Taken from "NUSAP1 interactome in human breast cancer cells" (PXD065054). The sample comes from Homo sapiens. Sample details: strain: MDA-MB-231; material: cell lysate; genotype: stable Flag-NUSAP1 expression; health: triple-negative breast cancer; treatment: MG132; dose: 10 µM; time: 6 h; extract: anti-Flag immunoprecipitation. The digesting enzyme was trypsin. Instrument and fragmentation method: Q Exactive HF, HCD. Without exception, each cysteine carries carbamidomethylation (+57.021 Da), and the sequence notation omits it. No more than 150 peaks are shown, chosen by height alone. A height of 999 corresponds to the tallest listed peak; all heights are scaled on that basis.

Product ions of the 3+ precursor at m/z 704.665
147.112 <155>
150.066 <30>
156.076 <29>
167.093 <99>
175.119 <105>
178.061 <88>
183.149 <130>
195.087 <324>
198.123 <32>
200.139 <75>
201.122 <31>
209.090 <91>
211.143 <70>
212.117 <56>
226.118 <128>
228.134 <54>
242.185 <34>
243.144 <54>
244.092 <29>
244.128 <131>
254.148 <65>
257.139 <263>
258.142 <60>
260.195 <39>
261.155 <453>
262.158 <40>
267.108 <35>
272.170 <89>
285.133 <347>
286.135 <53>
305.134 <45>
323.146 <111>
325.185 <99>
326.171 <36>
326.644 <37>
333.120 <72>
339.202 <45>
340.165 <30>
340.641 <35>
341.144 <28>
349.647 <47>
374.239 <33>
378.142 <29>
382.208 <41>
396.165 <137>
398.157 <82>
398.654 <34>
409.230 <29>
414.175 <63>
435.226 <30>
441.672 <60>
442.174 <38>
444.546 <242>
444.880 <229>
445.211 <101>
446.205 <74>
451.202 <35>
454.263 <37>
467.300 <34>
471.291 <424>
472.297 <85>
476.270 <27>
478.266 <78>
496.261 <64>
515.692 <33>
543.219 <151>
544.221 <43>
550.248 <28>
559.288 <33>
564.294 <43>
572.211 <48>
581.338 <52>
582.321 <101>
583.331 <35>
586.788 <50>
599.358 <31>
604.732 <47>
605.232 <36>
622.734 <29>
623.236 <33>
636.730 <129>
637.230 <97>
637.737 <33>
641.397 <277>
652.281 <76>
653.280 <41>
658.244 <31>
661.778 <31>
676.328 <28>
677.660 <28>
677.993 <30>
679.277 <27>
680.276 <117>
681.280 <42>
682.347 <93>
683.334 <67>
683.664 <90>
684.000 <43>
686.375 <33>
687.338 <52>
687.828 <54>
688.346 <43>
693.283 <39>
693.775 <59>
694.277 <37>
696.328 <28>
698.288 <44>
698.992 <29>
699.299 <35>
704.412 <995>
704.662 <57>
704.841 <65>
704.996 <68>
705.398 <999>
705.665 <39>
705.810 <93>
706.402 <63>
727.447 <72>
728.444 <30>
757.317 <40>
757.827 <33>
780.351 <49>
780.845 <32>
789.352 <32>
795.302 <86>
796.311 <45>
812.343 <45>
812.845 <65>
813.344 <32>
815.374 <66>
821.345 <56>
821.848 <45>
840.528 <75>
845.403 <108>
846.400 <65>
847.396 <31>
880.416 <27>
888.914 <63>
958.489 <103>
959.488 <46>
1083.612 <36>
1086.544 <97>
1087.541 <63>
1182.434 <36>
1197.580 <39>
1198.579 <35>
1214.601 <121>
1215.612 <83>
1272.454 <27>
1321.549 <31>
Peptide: HFEEHN[Deamidated]SM[Oxidation]NELKQPINK [0.99]
Modifications: deamidation on N6 and oxidation on M8
Chemical formula: C90H138N26O31S
Calculated mass: 2110.9742 Da
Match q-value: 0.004
Measured neutral mass: 2110.973 Da
What each peak is:
y(1)	147.11
y(2)	261.16
y(3)	374.24
y(4)	471.29
y(6)	727.45
y(7)	840.53
y(9)	1083.61
b(2)	285.13
b(3)	414.18
b(4)	543.22
b(5)	680.28
b(5) 2+	340.64
b(6)	795.30
b(6) 2+	398.16
b(7) 2+	441.67
b(9) 2+	572.21
b(10)	1272.45
b(10) 2+	636.73
b(12) 2+	757.32
b(13) 2+	821.35
y(2)-H2O	243.14
y(2)-NH3	244.13
y(4)-NH3	454.26
y(5)-NH3	582.32
b(3)-H2O	396.17
b(11)-CH4SO	1321.55
b(13)-H2O 2+	812.34
a(2)	257.14
a(5)	652.28
precursor-CH4SO 3+	683.33
precursor-NH3 3+	698.99
precursor 3+	704.66
internal PI-CO	183.15
internal QP-CO	198.12
internal IN-CO	200.14
internal PI	211.14
internal QP	226.12
internal IN	228.13
internal LK	242.19
internal NE	244.09
internal EH	267.11
internal PIN	325.19
internal QPI	339.20
internal LKQP	467.30
a(2) 13C	258.14
y(2) 13C	262.16
b(2) 13C	286.14
b(5) 2+ 13C	341.14
b(7) 2+ 13C	442.17
y(4) 13C	472.30
b(4) 13C	544.22
b(10) 2+ 13C	637.23
b(10) 2+ 13C2	637.74
a(5) 13C	653.28
b(5) 13C	681.28
precursor-CH4SO 3+ 13C	683.66
precursor-CH4SO 3+ 13C2	684.00
precursor 3+ 13C	705.00
y(6) 13C	728.44
b(6) 13C	796.31
b(13)-H2O 2+ 13C	812.85
b(13)-H2O 2+ 13C2	813.34
b(13) 2+ 13C	821.85